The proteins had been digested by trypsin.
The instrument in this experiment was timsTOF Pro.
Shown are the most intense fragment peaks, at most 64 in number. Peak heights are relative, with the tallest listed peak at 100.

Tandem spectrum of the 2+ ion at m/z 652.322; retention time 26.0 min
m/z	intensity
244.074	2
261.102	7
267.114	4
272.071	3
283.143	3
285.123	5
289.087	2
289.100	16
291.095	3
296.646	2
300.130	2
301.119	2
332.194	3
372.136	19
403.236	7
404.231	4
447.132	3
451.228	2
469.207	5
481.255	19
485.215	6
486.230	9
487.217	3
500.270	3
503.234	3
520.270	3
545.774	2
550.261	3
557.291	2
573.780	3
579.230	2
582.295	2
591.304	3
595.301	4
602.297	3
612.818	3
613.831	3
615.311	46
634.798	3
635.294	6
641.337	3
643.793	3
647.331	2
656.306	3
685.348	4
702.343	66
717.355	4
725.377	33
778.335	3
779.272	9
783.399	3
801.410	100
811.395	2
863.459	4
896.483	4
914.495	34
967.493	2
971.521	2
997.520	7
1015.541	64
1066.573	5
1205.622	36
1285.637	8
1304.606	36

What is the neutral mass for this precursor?
Subtract 1.00728 from the m/z and multiply the result by 2: 1302.629 Da.

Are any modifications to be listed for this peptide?
Yes. Mods: propionamide on C2.

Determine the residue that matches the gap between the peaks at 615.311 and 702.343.
The match is serine (S): gap 87.032, residue mass 87.032.

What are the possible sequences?
- NC[Propionamide]TIVSPDAGGAK	high

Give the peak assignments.
261.102 a_2
272.071 b_2-NH3
289.100 b_2
332.194 y_4
372.136 b_3-H2O
403.236 y_5
469.207 internal PDAGGA
485.215 b_4-H2O
503.234 b_4
595.301 y_12^2+
602.297 b_5
615.311 y_7
702.343 y_8
783.399 y_9-H2O
801.410 y_9
896.483 y_10-H2O
914.495 y_10
997.520 y_11-H2O
1015.541 y_11